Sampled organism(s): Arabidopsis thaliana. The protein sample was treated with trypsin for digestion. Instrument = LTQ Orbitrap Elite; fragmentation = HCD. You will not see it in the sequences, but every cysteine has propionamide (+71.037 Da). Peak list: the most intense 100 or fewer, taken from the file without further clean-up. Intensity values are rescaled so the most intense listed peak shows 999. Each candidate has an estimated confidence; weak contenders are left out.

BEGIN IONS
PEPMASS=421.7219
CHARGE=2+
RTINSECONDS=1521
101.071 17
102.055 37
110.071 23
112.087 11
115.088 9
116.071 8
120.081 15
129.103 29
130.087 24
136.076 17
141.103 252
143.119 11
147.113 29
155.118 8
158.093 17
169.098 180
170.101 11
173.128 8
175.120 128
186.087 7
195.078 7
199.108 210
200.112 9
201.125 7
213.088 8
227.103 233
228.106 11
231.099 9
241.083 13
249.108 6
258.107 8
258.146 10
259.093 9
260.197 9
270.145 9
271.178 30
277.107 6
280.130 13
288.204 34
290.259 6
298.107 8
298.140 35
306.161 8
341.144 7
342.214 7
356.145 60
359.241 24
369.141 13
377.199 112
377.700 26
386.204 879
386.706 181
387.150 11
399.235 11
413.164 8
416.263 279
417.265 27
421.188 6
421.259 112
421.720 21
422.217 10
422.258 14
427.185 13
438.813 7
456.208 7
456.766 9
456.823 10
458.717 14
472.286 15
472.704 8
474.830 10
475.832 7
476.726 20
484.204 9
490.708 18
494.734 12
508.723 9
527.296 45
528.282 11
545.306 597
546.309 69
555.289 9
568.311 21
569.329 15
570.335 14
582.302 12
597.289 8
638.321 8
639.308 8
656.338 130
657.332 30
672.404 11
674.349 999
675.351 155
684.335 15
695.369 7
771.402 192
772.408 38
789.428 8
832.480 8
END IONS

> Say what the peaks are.
- 175.120: y1 +R
- 288.204: y2 +L
- 359.241: y3 +A
- 416.263: y4 +G
- 545.306: y5 +E
- 674.349: y6 +E
- 771.402: y7 +P
- 386.204: y7^2
- 169.098: b2 +AP
- 298.140: b3 +E
- 427.185: b4 +E
- 484.204: b5 +G
- 158.093: y1-NH3
- 271.178: y2-NH3
- 342.214: y3-NH3
- 399.235: y4-NH3
- 527.296: y5-H2O
- 528.282: y5-NH3
- 656.338: y6-H2O
- 377.199: y7-H2O^2
- 280.130: b3-H2O
- 141.103: a2
- 270.145: a3
- 456.208: a5
- 421.720: parent^2
- 199.108: internal-PE-CO
- 227.103: internal-PE
- 231.099: internal-EE-CO
- 241.083: internal-EE-H2O
- 258.107: internal-EGA
- 259.093: internal-EE
- 356.145: internal-PEE
- 387.150: internal-EEGA
- 597.289: internal-PEEGAL
- 102.055: imm E
- 112.087: imm R-NH3
- 170.101: b2 M+1
- 200.112: internal-PE-CO M+1
- 228.106: internal-PE M+1
- 377.700: y7-H2O^2 M+1
- 386.706: y7^2 M+1
- 417.265: y4 M+1
- 546.309: y5 M+1
- 675.351: y6 M+1
- 772.408: y7 M+1

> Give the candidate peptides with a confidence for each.
  APEEGALR, probability 99%

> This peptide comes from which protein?
Guanylate-binding family protein (GBPL3, F4KG14), residues 374 to 381 (not unique: other genes encoding it, 3).